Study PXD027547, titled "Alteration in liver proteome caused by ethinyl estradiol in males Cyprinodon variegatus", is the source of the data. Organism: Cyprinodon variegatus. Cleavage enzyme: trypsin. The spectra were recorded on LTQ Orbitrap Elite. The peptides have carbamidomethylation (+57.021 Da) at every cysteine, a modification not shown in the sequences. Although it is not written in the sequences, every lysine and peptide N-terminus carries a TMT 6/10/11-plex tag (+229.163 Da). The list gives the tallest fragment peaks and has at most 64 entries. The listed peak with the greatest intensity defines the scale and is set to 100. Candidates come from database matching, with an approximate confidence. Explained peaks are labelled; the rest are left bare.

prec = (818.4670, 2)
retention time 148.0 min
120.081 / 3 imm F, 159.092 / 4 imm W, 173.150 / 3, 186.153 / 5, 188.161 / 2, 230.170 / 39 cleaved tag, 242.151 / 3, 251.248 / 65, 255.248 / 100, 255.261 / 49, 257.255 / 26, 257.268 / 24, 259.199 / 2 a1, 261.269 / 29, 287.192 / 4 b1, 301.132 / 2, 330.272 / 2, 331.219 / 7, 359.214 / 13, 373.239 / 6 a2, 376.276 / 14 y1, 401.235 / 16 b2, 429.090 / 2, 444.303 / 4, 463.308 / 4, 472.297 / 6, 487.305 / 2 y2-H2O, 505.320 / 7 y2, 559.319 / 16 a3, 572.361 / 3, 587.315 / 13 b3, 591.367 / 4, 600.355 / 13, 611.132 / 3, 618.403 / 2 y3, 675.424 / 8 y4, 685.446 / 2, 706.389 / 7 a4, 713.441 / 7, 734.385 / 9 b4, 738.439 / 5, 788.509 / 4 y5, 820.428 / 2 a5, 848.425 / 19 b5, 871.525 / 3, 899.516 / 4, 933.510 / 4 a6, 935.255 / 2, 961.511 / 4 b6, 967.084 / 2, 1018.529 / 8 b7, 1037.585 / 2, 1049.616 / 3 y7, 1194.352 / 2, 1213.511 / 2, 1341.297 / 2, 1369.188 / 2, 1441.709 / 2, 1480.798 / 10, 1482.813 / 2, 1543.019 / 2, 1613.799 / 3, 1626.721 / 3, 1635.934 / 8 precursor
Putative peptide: GNWFNLGIEK
How sure: high, 99%
Mods: only the fixed ones
Calculated monoisotopic mass: 1634.9186 Da
Precursor mass error: +0.5 ppm
Intensity explained: 33%
Protein: Cathepsin Z (A0A3Q2CZN3)
Residues: 289-298
Species: Cyprinodon variegatus
Order not fixed by the main ion series: none
Further peaks fit a co-eluting peptide: EIQLWFQSK (2+, m/z 818.97): y2 463.308, b2 472.297, y3 591.367, b3 600.355, b4 713.441, y4 738.439, b5 899.516